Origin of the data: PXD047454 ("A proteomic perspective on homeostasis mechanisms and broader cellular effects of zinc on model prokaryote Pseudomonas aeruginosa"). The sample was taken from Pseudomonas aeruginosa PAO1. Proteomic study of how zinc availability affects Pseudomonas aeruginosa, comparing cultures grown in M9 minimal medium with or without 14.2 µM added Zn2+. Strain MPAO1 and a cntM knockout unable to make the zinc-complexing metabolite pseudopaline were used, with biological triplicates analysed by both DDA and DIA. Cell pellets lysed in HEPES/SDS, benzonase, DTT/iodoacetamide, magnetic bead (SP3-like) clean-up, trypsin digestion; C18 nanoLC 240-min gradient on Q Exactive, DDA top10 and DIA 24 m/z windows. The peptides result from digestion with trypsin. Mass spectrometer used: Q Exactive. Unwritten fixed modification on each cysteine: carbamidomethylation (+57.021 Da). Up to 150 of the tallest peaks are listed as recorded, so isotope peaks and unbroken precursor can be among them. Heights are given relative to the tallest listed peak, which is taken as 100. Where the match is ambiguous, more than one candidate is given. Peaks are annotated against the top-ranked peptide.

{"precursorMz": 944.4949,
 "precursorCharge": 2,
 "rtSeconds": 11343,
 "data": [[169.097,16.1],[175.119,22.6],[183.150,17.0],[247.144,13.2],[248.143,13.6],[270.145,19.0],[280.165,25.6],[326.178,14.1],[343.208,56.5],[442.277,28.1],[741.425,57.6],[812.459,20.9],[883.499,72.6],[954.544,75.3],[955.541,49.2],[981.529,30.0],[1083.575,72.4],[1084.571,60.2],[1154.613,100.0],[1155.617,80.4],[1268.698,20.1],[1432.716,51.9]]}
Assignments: int PA 169.097 | y1 175.119 | b3-H2O 270.145 | y3-NH3 326.178 | y3 343.208 | y4 442.277 | y7 741.425 | y8 812.459 | y9 883.499 | y10 954.544 | y10 isotope 955.541 | y11 1083.575 | y11 isotope 1084.571 | y12 1154.613 | y12 isotope 1155.617
Peptide matches:
* SLSFGELAEAAAGLEVPAR - firm, 99%
Precursor mass error: +0.8 ppm; Share of listed intensity explained: 81%; Cleavages seen: 9 of 18; Organism: Pseudomonas aeruginosa